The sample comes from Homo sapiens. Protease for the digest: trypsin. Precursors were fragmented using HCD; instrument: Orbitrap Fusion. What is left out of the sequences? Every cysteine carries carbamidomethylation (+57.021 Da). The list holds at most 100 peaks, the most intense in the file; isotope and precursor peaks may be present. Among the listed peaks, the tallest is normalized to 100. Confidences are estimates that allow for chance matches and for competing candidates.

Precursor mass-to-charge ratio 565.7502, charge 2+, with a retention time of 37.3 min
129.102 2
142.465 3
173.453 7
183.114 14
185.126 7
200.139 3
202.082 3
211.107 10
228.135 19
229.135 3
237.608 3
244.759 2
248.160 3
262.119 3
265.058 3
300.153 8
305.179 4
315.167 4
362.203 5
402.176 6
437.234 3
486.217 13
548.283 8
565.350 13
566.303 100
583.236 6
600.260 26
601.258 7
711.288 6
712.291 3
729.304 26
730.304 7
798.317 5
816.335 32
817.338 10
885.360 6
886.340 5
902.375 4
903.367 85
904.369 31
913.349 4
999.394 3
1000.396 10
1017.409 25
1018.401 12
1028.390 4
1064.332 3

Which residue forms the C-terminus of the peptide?
R = arginine.

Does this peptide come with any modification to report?
Yep: a heavy SILAC label on R10.

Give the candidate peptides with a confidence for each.
LNSSENGEDR[+10.0083], 99%

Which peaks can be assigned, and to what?
185.126	y1+
300.153	y2+
486.217	y4+
600.260	y5+
729.304	y6+
816.335	y7+
903.367	y8+
1017.409	y9+
228.135	b2+
315.167	b3+
583.236	y5-NH3+
711.288	y6-H2O+
798.317	y7-H2O+
885.360	y8-H2O+
886.340	y8-NH3+
999.394	y9-H2O+
211.107	b2-NH3+
200.139	a2+
202.082	internal-NS
229.135	b2+ 13C
712.291	y6-H2O+ 13C
730.304	y6+ 13C
817.338	y7+ 13C
904.369	y8+ 13C

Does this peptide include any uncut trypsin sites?
No site was missed.

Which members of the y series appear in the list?
y1, y2, y4, y5, y6, y7, y8 and y9.

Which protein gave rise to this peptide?
Arginine/serine-rich coiled-coil protein 2 (RSRC2, Q7L4I2), residues 102 to 111.